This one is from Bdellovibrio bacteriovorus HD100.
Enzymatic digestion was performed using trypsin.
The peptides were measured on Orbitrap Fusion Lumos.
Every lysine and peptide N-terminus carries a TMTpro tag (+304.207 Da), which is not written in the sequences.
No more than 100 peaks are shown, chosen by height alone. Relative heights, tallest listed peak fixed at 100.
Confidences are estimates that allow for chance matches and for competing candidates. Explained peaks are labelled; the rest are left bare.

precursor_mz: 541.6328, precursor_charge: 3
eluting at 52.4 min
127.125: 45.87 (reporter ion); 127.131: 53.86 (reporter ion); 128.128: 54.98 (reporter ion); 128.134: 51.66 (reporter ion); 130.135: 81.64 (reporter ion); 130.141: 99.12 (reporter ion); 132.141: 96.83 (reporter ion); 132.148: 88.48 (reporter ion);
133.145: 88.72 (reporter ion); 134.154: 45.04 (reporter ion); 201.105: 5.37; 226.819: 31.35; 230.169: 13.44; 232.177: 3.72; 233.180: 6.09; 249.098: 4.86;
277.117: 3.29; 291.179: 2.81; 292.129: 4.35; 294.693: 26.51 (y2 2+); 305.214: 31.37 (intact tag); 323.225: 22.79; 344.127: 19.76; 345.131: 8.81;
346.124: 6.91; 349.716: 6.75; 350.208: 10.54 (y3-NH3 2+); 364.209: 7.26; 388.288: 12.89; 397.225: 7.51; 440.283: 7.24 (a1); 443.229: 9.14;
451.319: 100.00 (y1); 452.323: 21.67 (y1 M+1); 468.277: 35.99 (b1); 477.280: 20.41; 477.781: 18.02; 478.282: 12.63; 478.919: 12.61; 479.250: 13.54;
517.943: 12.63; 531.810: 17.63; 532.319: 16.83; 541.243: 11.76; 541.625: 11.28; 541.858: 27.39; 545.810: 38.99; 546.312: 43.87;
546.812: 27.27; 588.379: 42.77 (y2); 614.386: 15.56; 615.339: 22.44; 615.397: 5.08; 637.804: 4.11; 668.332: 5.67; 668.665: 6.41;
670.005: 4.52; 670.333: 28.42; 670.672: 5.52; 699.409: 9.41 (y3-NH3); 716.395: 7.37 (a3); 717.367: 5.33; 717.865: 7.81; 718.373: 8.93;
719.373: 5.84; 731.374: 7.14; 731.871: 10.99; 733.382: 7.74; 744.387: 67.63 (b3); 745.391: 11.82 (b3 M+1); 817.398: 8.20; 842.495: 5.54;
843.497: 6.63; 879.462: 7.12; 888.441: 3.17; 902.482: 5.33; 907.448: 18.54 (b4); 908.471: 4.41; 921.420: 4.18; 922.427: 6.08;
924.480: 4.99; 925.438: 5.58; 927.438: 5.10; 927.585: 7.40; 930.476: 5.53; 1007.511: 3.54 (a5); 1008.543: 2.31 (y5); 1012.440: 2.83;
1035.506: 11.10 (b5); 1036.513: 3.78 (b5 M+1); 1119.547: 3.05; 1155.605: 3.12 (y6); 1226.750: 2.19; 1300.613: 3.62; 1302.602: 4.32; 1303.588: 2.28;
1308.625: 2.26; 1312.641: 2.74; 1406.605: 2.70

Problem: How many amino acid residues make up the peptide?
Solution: Residue count: 7.

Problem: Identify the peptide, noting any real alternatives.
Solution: YFEYQHK - 99%

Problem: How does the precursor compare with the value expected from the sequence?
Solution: The deviation from the calculated m/z of 541.6323 is +1.0 ppm.

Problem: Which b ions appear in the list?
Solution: b1, b3, b4 and b5.

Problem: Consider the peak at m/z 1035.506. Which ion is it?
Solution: m/z 1035.506 is identified as b5, representing the first 5 residues (YFEYQ), charge 1+.